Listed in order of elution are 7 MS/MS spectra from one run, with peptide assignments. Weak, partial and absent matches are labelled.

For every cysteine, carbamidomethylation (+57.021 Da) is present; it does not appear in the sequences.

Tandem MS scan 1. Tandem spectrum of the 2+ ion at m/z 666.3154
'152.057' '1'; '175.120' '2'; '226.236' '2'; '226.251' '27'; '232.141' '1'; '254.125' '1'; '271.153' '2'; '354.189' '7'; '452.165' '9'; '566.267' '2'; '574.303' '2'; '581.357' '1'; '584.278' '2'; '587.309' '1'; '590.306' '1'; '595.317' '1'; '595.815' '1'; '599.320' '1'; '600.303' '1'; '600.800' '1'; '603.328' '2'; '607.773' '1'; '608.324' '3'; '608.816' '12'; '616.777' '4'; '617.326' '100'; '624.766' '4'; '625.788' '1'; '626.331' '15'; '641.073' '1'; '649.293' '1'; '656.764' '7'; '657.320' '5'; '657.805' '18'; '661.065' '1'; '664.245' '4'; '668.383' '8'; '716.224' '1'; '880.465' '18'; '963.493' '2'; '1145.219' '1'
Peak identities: [(175.120, "y1 +R"), (232.141, "y2 +G"), (581.357, "y5 +HLV"), (668.383, "y6 +S"), (880.465, "y8 +PD"), (271.153, "b2 +NR"), (452.165, "b3 +T(+79.97)"), (664.245, "b5 +PD"), (963.493, "y9-H3PO4"), (254.125, "b2-NH3"), (354.189, "b3-H3PO4"), (566.267, "b5-H3PO4"), (617.326, "prec-H3PO4++"), (657.320, "prec-H2O++"), (657.805, "prec-NH3++")]
What it could be:
1. NRT(+79.97)PDSHLVGR (very high)
Bonds covered: 6 of 10

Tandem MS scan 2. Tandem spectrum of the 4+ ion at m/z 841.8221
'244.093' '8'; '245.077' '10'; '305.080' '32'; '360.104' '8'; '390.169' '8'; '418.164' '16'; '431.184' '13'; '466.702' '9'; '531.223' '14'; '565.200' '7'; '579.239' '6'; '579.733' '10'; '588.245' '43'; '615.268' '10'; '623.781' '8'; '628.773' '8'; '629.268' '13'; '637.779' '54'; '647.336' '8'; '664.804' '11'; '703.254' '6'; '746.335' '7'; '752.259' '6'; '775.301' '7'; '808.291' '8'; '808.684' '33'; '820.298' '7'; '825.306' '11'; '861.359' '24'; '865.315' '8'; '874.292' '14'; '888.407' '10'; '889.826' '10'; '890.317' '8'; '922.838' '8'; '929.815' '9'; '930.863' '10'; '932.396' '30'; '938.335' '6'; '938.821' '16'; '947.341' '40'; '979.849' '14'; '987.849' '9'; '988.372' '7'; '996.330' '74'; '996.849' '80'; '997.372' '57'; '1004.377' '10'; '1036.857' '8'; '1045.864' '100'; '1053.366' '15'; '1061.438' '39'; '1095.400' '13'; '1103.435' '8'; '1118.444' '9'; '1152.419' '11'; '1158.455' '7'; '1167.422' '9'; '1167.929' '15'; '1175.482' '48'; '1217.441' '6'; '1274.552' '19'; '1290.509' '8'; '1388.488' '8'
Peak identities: [(647.336, "y5"), (1388.488, "y12"), (752.259, "y13++ +D"), (874.292, "y15++ +DE"), (938.821, "y16++ +E"), (996.330, "y17++ +D"), (1045.864, "y18++ +V"), (1095.400, "y19++ +V"), (1152.419, "y20++ +N"), (746.335, "b7"), (861.359, "b8 +D"), (431.184, "b8++"), (932.396, "b9 +A"), (466.702, "b9++"), (1061.438, "b10 +E"), (531.223, "b10++"), (1175.482, "b11 +N"), (588.245, "b11++"), (1274.552, "b12 +V"), (637.779, "b12++"), (888.407, "y8-H3PO4"), (1290.509, "y12-H3PO4"), (825.306, "y15-H3PO4++"), (889.826, "y16-H3PO4++"), (929.815, "y16-H2O++"), (947.341, "y17-H3PO4++"), (1036.857, "y18-H2O++"), (1103.435, "y20-H3PO4++"), (615.268, "b6-NH3"), (1158.455, "b11-NH3"), (579.239, "b11-H2O++"), (579.733, "b11-NH3++"), (628.773, "b12-H2O++"), (629.268, "b12-NH3++"), (244.093, "EN internal"), (245.077, "ED internal"), (360.104, "DED internal")]
What it could be:
1. KTGEDTNDAENVVDEDEDGDDDGS(+79.97)DEENKK (high)
Bonds covered: 12 of 29

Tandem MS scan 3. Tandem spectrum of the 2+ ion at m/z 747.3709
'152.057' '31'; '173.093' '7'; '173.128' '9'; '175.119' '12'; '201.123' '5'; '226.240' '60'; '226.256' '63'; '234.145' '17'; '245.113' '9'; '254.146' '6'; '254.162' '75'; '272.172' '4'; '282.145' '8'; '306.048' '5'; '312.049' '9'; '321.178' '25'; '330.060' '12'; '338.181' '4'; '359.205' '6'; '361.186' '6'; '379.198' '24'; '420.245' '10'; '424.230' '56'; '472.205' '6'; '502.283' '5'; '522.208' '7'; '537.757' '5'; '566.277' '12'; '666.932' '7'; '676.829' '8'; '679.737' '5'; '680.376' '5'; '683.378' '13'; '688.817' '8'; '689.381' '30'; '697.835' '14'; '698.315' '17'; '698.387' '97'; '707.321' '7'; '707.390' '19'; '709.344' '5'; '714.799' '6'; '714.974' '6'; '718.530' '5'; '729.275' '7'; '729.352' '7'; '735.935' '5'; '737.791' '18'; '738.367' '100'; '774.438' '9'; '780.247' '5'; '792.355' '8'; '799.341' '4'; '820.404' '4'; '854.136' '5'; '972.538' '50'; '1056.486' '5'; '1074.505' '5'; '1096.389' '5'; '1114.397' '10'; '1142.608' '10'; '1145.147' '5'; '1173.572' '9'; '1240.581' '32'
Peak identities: [(234.145, "y2 +SK"), (321.178, "y3 +S"), (420.245, "y4 +V"), (774.438, "y8"), (972.538, "y10 +PT"), (1240.581, "y12 +ST(+79.97)"), (254.162, "b2 +RP"), (522.208, "b4 +ST(+79.97)"), (1074.505, "b10"), (537.757, "b10++"), (1173.572, "b11 +V"), (1142.608, "y12-H3PO4"), (424.230, "b4-H3PO4"), (472.205, "b9-H2O++"), (1056.486, "b10-H2O"), (698.387, "prec-H3PO4++"), (738.367, "prec-H2O++"), (173.128, "SI-CO internal"), (201.123, "SI internal")]
What it could be:
1. RPST(+79.97)PTGPSIVSSK (low)
2. RPS(+79.97)TPTGPSIVSSK (low)
The site of the modification is ambiguous.
Protein's organism: Arabidopsis thaliana

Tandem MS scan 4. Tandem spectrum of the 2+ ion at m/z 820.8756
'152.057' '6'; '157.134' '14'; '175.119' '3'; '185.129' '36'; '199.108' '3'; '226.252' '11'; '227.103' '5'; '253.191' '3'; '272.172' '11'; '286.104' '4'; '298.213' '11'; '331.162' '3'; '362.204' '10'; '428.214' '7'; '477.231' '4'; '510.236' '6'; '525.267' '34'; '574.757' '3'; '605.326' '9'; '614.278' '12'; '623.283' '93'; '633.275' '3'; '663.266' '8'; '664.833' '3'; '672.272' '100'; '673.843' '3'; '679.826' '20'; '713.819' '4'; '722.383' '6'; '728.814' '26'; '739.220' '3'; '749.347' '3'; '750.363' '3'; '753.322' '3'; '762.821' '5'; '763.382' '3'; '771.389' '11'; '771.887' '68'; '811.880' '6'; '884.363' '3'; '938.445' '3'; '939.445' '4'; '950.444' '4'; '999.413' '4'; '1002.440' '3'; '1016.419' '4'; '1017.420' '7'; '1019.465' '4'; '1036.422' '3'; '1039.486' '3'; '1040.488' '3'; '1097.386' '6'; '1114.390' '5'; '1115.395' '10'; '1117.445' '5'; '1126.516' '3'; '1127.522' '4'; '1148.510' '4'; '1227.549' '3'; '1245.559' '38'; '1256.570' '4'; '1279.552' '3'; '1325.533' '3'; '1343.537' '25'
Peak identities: [(362.204, "y3 +SQK"), (477.231, "y4 +D"), (605.326, "y5 +K"), (950.444, "y8 +ETD"), (1117.445, "y9 +S(+79.97)"), (1343.537, "y11 +PE"), (672.272, "y11++"), (728.814, "y12++ +L"), (185.129, "b2 +AL"), (298.213, "b3 +L"), (1036.422, "b9"), (1279.552, "b11 +KD"), (1019.465, "y9-H3PO4"), (510.236, "y9-H3PO4++"), (1148.510, "y10-H3PO4"), (574.757, "y10-H3PO4++"), (1245.559, "y11-H3PO4"), (1325.533, "y11-H2O"), (623.283, "y11-H3PO4++"), (663.266, "y11-H2O++"), (679.826, "y12-H3PO4++"), (938.445, "b9-H3PO4"), (157.134, "a2"), (771.887, "prec-H3PO4++"), (199.108, "PE-CO internal"), (227.103, "PE internal"), (331.162, "KDS internal"), (739.220, "PES(+79.97)ETD internal"), (939.445, "b9-H3PO4 iso1")]
What it could be:
1. ALLPES(+79.97)ETDKDSQK (very high)
Bonds covered: 7 of 13

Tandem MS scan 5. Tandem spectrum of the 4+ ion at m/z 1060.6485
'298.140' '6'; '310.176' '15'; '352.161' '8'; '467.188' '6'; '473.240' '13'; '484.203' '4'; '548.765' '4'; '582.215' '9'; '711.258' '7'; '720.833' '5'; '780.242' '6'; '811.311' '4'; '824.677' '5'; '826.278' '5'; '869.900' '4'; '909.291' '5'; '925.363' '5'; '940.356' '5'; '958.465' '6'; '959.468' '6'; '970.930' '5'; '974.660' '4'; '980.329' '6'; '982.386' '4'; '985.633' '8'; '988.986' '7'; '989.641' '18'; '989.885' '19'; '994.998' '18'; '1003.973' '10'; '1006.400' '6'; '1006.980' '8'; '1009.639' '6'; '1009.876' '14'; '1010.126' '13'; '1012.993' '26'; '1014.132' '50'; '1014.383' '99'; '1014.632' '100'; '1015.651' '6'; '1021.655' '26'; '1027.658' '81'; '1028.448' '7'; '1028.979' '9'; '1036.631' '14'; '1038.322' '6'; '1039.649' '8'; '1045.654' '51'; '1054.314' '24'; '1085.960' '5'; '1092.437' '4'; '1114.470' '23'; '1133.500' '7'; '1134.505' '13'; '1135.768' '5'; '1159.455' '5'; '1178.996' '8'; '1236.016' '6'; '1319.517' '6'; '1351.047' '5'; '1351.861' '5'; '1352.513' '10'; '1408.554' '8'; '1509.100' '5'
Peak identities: [(869.900, "y15++"), (970.930, "y17++ +SD"), (1028.448, "y18++ +D"), (1085.960, "y19++ +D"), (1114.470, "y20++ +G"), (1178.996, "y21++ +E"), (1236.016, "y22++ +N"), (1351.047, "y24++ +DD"), (1408.554, "y25++ +D"), (982.386, "y26+++ +E"), (1014.132, "y36++++"), (484.203, "b5"), (1014.383, "y36++++ iso1"), (1014.632, "y36++++ iso2")]
What it could be:
1. DAPAES(+79.97)DAEEEAEDDDNEGDDSDNESKSEETKEAEETK (high)
Bonds covered: 12 of 37

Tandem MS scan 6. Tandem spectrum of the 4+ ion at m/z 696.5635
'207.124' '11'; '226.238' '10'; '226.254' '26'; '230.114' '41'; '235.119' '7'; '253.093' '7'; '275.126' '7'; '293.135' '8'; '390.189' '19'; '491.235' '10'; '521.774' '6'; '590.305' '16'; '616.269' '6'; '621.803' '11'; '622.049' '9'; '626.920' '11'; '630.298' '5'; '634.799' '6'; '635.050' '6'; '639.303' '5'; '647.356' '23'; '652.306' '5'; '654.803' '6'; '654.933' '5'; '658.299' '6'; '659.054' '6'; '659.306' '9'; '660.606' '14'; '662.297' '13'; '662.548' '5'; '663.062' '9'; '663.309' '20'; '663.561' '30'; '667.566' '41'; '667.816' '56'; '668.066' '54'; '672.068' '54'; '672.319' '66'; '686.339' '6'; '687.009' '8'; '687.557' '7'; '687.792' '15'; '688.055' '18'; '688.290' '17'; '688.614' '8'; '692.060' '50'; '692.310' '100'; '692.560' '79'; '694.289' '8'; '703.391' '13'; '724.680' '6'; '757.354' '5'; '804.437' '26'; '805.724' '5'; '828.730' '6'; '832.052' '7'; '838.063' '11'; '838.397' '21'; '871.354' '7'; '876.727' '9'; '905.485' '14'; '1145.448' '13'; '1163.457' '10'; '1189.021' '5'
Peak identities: [(293.135, "y2 +HH"), (390.189, "y3 +P"), (491.235, "y4 +T"), (590.305, "y5 +V"), (703.391, "y6 +L"), (804.437, "y7 +T"), (905.485, "y8 +T"), (521.774, "y9++ +H"), (686.339, "y12++ +EAE"), (724.680, "y19+++"), (805.724, "y21+++ +KD"), (871.354, "b15++"), (626.920, "b16+++ +H"), (660.606, "b17+++ +T"), (694.289, "b18+++ +T"), (876.727, "b23+++"), (275.126, "y2-H2O"), (1189.021, "b21-NH3++"), (672.068, "prec-H3PO4++++"), (692.060, "prec-H2O++++"), (692.310, "prec-NH3++++"), (672.319, "prec-H3PO4++++ iso1"), (692.560, "prec-NH3++++ iso1")]
What it could be:
1. NS(+79.97)SKDDADRETLEAEHTTLVTPHH (low)
2. NSS(+79.97)KDDADRETLEAEHTTLVTPHH (very low)
3. NSSKDDADRET(+79.97)LEAEHTTLVTPHH (very low)
The site of the modification is ambiguous.
Protein's organism: Arabidopsis thaliana

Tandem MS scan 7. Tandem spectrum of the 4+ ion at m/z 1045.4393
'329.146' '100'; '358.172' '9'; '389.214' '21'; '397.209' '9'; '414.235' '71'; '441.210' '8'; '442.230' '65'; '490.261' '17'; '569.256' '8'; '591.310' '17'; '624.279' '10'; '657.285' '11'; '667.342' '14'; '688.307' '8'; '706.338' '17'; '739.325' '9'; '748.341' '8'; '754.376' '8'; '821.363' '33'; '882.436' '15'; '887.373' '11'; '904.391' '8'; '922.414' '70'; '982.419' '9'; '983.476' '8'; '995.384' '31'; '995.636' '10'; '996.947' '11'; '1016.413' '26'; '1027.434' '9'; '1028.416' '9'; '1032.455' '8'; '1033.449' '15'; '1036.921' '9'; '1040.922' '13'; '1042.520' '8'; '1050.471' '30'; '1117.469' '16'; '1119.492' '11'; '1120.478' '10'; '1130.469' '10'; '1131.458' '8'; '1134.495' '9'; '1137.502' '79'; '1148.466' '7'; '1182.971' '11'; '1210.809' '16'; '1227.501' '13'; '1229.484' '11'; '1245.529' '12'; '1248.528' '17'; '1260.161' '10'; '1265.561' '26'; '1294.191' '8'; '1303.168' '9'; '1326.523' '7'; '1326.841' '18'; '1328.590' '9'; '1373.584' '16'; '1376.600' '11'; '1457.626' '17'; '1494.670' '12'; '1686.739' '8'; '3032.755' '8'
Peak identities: [(389.214, "y4"), (490.261, "y5 +T"), (591.310, "y6 +T"), (706.338, "y7 +D"), (821.363, "y8 +D"), (922.414, "y9 +T"), (1050.471, "y10 +Q"), (1137.502, "y11 +S"), (569.256, "y11++"), (1265.561, "y12 +Q"), (1494.670, "y14 +TQ"), (1182.971, "y21++"), (329.146, "b3 +VDN"), (442.230, "b4 +I"), (667.342, "b6 +PQ"), (754.376, "b7 +S"), (882.436, "b8 +Q"), (983.476, "b9 +T"), (1328.590, "b12 +DTE"), (1686.739, "b15 +ETQ"), (1032.455, "y10-H2O"), (1033.449, "y10-NH3"), (1119.492, "y11-H2O"), (1120.478, "y11-NH3"), (1248.528, "y12-NH3"), (624.279, "y12-H2O++"), (1376.600, "y13-NH3"), (688.307, "y13-H2O++"), (739.325, "y14-NH3++"), (414.235, "a4"), (358.172, "TQQ internal"), (441.210, "PQSQ internal"), (657.285, "PQSQTD internal")]
What it could be:
1. VDNIPQSQTDTEETQQS(+79.97)QTDTEETQQSQTDDTTGNAK (low)
2. VDNIPQSQTDTEETQQSQT(+79.97)DTEETQQSQTDDTTGNAK (very low)
3. VDNIPQSQTDTEETQQSQTDT(+79.97)EETQQSQTDDTTGNAK (very low)
The site of the modification is ambiguous.

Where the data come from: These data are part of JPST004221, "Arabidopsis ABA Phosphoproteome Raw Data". The sample was taken from Arabidopsis thaliana. The study tracks how the Arabidopsis phosphoproteome responds to abscisic acid over time in shoots and roots. Two-week-old wild-type Col-0 seedlings were treated with 50 µM ABA for 0, 15, 30 and 90 min, with three independent biological replicates per condition. Digestion was done with trypsin. Data were collected with HCD fragmentation on Q Exactive.